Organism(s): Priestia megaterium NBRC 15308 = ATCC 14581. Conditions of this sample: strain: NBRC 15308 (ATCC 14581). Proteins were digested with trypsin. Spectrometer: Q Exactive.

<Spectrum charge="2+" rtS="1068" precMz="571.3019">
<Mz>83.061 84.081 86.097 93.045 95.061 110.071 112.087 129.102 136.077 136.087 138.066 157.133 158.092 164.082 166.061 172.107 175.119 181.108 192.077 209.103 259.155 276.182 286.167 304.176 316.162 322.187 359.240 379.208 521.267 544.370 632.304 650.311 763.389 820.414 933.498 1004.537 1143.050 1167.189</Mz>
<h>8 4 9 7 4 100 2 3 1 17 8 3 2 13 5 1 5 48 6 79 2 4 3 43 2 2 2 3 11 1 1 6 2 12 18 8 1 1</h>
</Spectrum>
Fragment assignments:
175.119  y1 +R
521.267  y5
650.311  y6 +E
763.389  y7 +I
820.414  y8 +G
933.498  y9 +L
1004.537  y10 +A
209.103  b2 +HA
322.187  b3 +L
379.208  b4 +G
158.092  y1-NH3
316.162  y3-NH3
632.304  y6-H2O
304.176  b3-H2O
181.108  a2
86.097  immonium L/I
110.071  immonium H
112.087  immonium R-NH3
Hits:
1. HALGIESTTGR: secure, 99%
Elemental formula: C47H80N16O17
Calculated monoisotopic mass: 1140.5887 Da
Share of listed intensity explained: 79%
Bond coverage: 7 of 10
Protein: PTS system glucose-specific EIICBA component (ptsG, A0A0B6AIX7)
Protein's organism: Priestia megaterium
Neutral mass: 1140.589 Da